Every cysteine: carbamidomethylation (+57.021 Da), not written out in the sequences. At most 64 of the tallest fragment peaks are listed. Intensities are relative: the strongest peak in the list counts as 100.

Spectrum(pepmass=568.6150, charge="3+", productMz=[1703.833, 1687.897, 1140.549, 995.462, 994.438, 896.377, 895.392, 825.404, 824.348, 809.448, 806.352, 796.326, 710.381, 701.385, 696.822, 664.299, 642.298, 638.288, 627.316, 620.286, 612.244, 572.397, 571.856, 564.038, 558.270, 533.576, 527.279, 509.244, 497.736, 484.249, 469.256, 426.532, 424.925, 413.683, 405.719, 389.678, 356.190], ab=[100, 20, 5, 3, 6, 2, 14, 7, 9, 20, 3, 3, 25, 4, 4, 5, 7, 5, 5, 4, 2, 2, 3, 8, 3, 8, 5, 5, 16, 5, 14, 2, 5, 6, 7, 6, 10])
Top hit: VGAHGSEEGAVFK[hydroxyisobutyryl]DSK [speculative, 35%]; or something else [fair, 65%]
Neutral mass: 1702.823 Da
Fragment ions:
469.256 y8²⁺
497.736 b11²⁺
509.244 b6
620.286 b7-H2O
638.288 b7
710.381 y5
806.352 b9-H2O
809.448 y6
824.348 b9
895.392 b10
1703.833 parent

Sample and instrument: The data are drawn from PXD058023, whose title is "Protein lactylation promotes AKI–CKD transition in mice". Derived from Mus musculus. The peptides result from digestion with trypsin. The instrument in this experiment was timsTOF Pro. Charge deconvolution was applied to those fragments whose charge was readable.